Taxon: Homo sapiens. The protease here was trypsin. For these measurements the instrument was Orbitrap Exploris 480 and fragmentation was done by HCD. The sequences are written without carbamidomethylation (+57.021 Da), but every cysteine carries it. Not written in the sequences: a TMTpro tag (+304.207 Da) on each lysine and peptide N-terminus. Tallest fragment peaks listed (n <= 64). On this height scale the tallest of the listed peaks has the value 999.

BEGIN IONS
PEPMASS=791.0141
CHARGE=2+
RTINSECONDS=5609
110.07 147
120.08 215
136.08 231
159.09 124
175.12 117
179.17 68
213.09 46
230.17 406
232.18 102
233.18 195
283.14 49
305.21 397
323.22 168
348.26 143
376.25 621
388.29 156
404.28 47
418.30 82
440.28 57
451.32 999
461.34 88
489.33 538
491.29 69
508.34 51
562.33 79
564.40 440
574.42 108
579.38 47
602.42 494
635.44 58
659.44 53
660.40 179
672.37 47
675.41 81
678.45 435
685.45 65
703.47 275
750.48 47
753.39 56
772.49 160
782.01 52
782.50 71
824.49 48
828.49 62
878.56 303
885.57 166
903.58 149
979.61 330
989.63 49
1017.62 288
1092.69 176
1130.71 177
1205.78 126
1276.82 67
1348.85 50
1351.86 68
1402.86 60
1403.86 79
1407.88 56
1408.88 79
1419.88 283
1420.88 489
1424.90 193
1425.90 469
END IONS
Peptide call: ALLTSLNLK
Assignment confidence: 99%
Could also be: none close
Mods: only the fixed ones | Molecular formula: C60[13C]14H131N13[15N]4O19 | Monoisotopic mass: 1580.0158 Da | Matched intensity: 57% | Cleavages seen: 7 of 8 | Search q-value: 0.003 | Cleavage: one end was not made by the enzyme | Residues the ladder does not order: S5-L6
Matched peaks:
- 451.32: y1+
- 564.40: y2+
- 678.45: y3+
- 878.56: y5+
- 979.61: y6+
- 1092.69: y7+
- 1205.78: y8+
- 376.25: b1+
- 489.33: b2+
- 602.42: b3+
- 703.47: b4+
- 903.58: b6+
- 1017.62: b7+
- 1130.71: b8+
- 685.45: b4-H2O+
- 772.49: b5-H2O+
- 885.57: b6-H2O+
- 348.26: a1+
- 461.34: a2+
- 574.42: a3+
- 989.63: a7+
- 782.01: parent-H2O++
- 782.50: parent-NH3++
- 305.21: whole tag